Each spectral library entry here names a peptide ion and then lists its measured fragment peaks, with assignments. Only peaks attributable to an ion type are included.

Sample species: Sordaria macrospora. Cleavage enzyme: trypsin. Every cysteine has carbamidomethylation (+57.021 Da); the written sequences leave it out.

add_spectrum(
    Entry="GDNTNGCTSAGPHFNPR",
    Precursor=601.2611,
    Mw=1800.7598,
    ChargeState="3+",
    msms=[(145.061,1115,"a2"),(172.072,1216,"int(NG)"),(173.056,1930,"b2"),(175.120,1073,"y1"),(188.103,1293,"int(NT-CO)"),(198.088,1014,"int(NT-H2O)"),(216.098,1983,"int(NT)"),(218.059,670,"int(GC)"),(272.171,3159,"y2"),(287.099,1044,"b3"),(332.101,852,"int(NGC)"),(370.137,1534,"b4-H2O"),(384.200,1149,"y6(2+)"),(386.215,3103,"y3"),(388.143,1365,"b4"),(412.712,1943,"y7(2+)"),(448.233,1672,"y8(2+)"),(491.745,2971,"y9(2+)"),(533.283,4804,"y4"),(542.270,3657,"y10(2+)"),(622.284,1874,"y11(2+)"),(650.796,5668,"y12(2+)"),(670.344,3232,"y5"),(699.306,1248,"y13-NH3(2+)"),(707.819,2272,"y13(2+)"),(758.336,615,"y14(2+)"),(767.395,5366,"y6"),(824.413,9999,"y7"),(895.456,4807,"y8"),(982.486,6235,"y9"),(1083.527,5371,"y10")]
)
How sure: 0.99

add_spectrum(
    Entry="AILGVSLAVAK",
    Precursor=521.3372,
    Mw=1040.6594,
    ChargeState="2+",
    msms=[(72.080,965,"immonium V"),(86.097,6825,"immonium L/I"),(129.102,400,"y1-H2O"),(147.112,429,"y1"),(157.134,9999,"a2"),(171.113,767,"int(LG)"),(185.128,5937,"b2"),(199.181,411,"int(IL-CO)"),(218.150,976,"y2"),(227.176,204,"int(IL)"),(242.150,241,"int(AVA)"),(270.182,200,"int(LGV)"),(272.159,527,"int(SLA)"),(298.212,337,"b3"),(317.218,841,"y3"),(355.235,308,"b4"),(371.228,545,"y4-NH3"),(388.254,784,"y4"),(501.340,742,"y5"),(523.322,382,"b6-H2O"),(541.335,515,"b6"),(570.359,164,"y6-H2O"),(588.372,3000,"y6"),(687.439,1406,"y7"),(744.462,5912,"y8"),(857.546,4802,"y9")]
)
How sure: 0.99